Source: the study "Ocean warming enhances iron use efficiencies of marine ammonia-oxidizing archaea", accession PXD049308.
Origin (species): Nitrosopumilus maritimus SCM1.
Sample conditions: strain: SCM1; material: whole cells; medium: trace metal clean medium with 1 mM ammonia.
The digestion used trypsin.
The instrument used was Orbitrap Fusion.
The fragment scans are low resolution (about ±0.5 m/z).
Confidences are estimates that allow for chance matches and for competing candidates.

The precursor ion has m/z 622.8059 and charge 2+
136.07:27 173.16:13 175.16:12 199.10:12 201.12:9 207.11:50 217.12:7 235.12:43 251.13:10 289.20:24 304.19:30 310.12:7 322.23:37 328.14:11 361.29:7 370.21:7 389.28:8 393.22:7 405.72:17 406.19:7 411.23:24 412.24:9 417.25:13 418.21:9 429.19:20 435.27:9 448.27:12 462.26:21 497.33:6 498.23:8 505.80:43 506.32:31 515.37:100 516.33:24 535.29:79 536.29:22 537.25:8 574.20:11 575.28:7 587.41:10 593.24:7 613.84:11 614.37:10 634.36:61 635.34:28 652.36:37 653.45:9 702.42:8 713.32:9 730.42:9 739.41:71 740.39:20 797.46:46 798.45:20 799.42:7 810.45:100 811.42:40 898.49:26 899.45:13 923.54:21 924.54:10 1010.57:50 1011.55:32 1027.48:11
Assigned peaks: y1 +R = 175.16, y2 +N = 289.20, y4 +PE = 515.37, y5 +H = 652.36, y6 +S = 739.41, y6^2 = 370.21, y7 +A = 810.45, y7^2 = 405.72, y8 +I = 923.54, y8^2 = 462.26, y9 +S = 1010.57, y9^2 = 505.80, y10^2 +Y = 587.41, b2 +AY = 235.12, b3 +S = 322.23, b4 +I = 435.27, b5 +A = 506.32, b6 +S = 593.24, b7 +H = 730.42, y4-H2O = 497.33, y6-H2O^2 = 361.29, b2-H2O = 217.12, b3-H2O = 304.19, b4-H2O = 417.25, a2 = 207.11, a7 = 702.42, parent-H2O^2 = 613.84, immonium Y = 136.07, y4+i = 516.33, y5+i = 653.45, y6+i = 740.39, y7+i = 811.42, y8+i = 924.54, y9+i = 1011.55
Candidate peptides:
  AYSIASHPENR: 99%
PTMs: none; Molecular formula: C53H81N17O18; Monoisotopic mass: 1243.5945 Da; Bonds covered: 9 of 10; Source protein: ferredoxin--NADP(+) reductase (Nmar_0253, A9A321); Organism: Nitrosopumilus maritimus; Neutral mass: 1243.597 Da